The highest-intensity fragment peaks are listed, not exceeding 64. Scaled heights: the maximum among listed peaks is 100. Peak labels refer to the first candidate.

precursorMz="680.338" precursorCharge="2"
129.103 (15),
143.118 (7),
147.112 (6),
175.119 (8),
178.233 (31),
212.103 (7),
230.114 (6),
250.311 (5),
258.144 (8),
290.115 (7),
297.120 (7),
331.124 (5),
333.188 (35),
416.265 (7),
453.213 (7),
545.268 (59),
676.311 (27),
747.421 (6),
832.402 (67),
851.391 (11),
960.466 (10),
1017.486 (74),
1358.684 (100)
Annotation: 1017.486 y10, 832.402 y8, 545.268 y5, 333.188 y3, 676.311 y6, 960.466 y9, 175.119 y1, 212.103 TQ-H2O internal, 230.114 TQ internal
Candidates: {"ITQGQGVMPDGTR": 0.99}
Mods: none
Calculated mass: 1358.6612 Da
Bonds covered: 7 of 12
Protein: S-(hydroxymethyl)glutathione dehydrogenase (LOC113497863, A0A7E5VYK9)
Organism: Trichoplusia ni

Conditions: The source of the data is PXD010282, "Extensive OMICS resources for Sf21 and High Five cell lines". Organisms in this study: Spodoptera frugiperda and Trichoplusia ni. Conditions of this sample: strain: High Five; material: cells; extract: tryptic peptides, high pH reversed-phase prefractionated; method: MaxQuant Andromeda peak list, HCD FTMS. Digestion protease: trypsin. Where isotope peaks gave a fragment's charge, it was converted to its singly charged m/z.